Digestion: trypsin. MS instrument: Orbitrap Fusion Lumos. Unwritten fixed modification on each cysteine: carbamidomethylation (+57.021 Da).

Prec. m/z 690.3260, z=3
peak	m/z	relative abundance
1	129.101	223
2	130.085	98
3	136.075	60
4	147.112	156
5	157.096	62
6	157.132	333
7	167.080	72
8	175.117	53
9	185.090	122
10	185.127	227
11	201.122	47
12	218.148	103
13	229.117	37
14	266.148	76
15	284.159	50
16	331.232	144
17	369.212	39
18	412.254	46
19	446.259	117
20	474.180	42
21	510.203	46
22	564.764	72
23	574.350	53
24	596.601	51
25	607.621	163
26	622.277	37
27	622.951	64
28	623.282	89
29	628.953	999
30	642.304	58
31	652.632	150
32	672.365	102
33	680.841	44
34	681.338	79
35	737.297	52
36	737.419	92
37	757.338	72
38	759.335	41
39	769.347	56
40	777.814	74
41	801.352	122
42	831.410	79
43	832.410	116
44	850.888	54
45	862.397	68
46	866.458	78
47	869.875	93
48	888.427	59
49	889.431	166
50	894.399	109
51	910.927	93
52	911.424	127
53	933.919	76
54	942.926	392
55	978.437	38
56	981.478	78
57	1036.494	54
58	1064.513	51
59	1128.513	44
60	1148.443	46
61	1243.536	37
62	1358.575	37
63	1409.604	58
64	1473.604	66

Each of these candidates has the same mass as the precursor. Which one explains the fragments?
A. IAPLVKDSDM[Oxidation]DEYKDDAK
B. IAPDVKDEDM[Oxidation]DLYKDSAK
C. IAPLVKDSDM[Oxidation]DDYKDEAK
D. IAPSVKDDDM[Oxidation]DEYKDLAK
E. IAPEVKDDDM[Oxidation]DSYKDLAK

IAPSVKDDDM[Oxidation]DEYKDLAK (D). Count the b and y ions that match: 6 for A, 6 for B, 6 for C, 23 for D and 12 for E.

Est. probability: 99%
Fragment matches:
129.10  y1-H2O
130.09  y1-NH3
136.08  immonium Y
147.11  y1
157.10  int(PS-CO)
157.13  a2
167.08  int(PS-H2O)
185.09  int(PS)
185.13  b2
201.12  y2-NH3
218.15  y2
229.12  int(DL)
266.15  int(PSV-H2O)
284.16  int(PSV)
331.23  y3
369.21  b4
412.25  int(PSVK)
446.26  y4
474.18  int(KDDD)
564.76  y9 2+
574.35  y5
596.60  y15 3+
622.28  y10 2+
628.95  y16 3+
642.30  int(PSVKDD)
652.63  y17 3+
737.30  y12 2+
737.42  y6
769.35  y13-CH4SO 2+
801.35  y13 2+
850.89  y14 2+
862.40  y15-CH4SO 2+
866.46  y7
869.88  b15 2+
894.40  y15 2+
910.93  y16-CH4SO 2+
911.42  y16-CH4SO 2+ isotope
933.92  y16-H2O 2+
942.93  y16 2+
978.44  y17 2+
981.48  y8
1128.51  y9
1243.54  y10
1358.58  y11
1409.60  y12-CH4SO
1473.60  y12